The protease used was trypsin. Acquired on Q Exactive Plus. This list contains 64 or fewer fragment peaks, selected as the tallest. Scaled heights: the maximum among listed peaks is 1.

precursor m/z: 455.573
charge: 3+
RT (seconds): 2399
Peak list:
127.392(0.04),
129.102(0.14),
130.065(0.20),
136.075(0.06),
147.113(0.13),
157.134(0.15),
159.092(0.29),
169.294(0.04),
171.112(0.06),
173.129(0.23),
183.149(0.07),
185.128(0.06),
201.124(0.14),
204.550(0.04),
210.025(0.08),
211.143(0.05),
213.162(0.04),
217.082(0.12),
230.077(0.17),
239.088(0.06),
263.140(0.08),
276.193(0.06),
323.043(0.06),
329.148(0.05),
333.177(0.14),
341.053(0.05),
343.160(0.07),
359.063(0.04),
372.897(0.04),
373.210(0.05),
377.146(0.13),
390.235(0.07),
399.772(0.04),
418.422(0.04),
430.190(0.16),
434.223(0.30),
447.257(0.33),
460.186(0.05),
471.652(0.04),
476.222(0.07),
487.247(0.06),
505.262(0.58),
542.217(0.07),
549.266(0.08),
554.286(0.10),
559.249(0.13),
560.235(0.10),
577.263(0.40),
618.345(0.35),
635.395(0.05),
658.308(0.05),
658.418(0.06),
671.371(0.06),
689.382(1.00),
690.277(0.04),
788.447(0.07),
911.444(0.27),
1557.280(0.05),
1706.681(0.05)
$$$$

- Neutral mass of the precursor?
  Result 1363.697 Da; calc: (m/z − 1.00728) × 3.

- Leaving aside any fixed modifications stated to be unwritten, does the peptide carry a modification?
  No, there is none to report.

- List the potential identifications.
  TVDNFVALATGEK, 0.99

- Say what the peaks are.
  m/z 689.382: y7
m/z 505.262: y5
m/z 577.263: b5
m/z 618.345: y6
m/z 434.223: y4
m/z 173.129: a2
m/z 230.077: internal DN
m/z 430.190: b4
m/z 157.134: internal AL-CO
m/z 201.124: b2
m/z 333.177: y3
m/z 129.102: y1-H2O
m/z 147.113: y1
m/z 559.249: b5-H2O
m/z 377.146: internal DNF
m/z 560.235: b5-NH3
m/z 549.266: a5
m/z 788.447: y8
m/z 671.371: y7-H2O
m/z 185.128: internal AL
m/z 171.112: internal VA
m/z 487.247: y5-H2O
m/z 329.148: internal VDN

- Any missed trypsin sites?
  There are none.

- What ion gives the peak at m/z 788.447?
  Assignment for m/z 788.447: y8, i.e. the last 8 residues (VALATGEK), charge 1+.

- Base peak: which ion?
  mz=689.382; ion=y7; description=the last 7 residues (ALATGEK), charge 1+